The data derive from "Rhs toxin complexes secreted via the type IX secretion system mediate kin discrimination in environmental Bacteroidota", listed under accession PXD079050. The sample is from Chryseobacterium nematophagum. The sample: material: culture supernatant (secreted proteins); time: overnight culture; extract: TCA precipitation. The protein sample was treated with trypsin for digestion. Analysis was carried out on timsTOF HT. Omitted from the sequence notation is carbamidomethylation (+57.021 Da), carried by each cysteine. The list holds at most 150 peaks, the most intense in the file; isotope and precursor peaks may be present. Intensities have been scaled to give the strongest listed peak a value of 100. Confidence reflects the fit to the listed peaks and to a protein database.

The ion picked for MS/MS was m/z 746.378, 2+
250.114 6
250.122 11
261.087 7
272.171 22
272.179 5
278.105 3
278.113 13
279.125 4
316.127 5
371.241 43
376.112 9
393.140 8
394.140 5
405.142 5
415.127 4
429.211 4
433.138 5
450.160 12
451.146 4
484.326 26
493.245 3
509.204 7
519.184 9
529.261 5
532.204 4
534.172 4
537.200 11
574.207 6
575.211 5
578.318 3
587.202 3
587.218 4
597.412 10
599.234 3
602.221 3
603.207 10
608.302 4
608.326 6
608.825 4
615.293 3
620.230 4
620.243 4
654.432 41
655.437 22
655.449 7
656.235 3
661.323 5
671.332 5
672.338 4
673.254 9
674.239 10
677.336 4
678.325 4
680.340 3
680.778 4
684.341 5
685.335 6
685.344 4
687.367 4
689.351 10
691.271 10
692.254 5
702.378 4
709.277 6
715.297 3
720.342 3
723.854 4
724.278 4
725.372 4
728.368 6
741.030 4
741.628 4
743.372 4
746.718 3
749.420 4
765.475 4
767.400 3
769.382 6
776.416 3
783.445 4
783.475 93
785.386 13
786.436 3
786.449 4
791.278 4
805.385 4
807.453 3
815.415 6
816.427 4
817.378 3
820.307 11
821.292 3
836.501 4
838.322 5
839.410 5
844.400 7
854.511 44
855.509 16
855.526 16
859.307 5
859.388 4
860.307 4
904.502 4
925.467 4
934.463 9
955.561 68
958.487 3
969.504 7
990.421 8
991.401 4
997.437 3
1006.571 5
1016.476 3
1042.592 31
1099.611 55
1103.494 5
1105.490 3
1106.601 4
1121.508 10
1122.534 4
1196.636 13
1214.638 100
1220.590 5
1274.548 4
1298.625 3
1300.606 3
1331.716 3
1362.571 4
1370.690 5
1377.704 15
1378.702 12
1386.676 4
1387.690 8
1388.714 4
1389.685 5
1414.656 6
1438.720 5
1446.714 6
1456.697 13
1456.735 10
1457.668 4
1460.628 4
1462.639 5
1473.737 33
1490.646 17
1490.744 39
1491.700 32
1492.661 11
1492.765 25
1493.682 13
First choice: NYDGSTAEGLIVPR
Reliability: 99%
Molecular formula: C64H102N18O23
Monoisotopic mass: 1490.7365 Da
Intensity explained: 55%
Bonds covered: 12 of 13
Observed mass: 1490.741 Da
Order taken from the database: P13-R14
Marked peaks: 250.122 = a2 | 261.087 = b2-NH3 | 272.171 = y2 | 278.113 = b2 | 371.241 = y3 | 376.112 = b3-NH3 | 393.140 = b3 | 433.138 = b4-NH3 | 450.160 = b4 | 484.326 = y4 | 509.204 = a5 | 519.184 = b5-H2O | 537.200 = b5 | 597.412 = y5 | 620.230 = b6-H2O | 654.432 = y6 | 655.437 = y6 iso1 | 680.340 = y13-H2O^2 | 689.351 = y13^2 | 691.271 = b7-H2O | 692.254 = b7-NH3 | 709.277 = b7 | 783.475 = y7 | 820.307 = b8-H2O | 821.292 = b8-NH3 | 836.501 = y8-H2O | 838.322 = b8 | 854.511 = y8 | 855.509 = y8 iso1 | 955.561 = y9 | 990.421 = b10-H2O | 991.401 = b10-NH3 | 1042.592 = y10 | 1099.611 = y11 | 1103.494 = b11-H2O | 1121.508 = b11 | 1196.636 = y12-H2O | 1214.638 = y12 | 1220.590 = b12 | 1300.606 = b13-NH3 | 1377.704 = y13 | 1378.702 = y13 iso1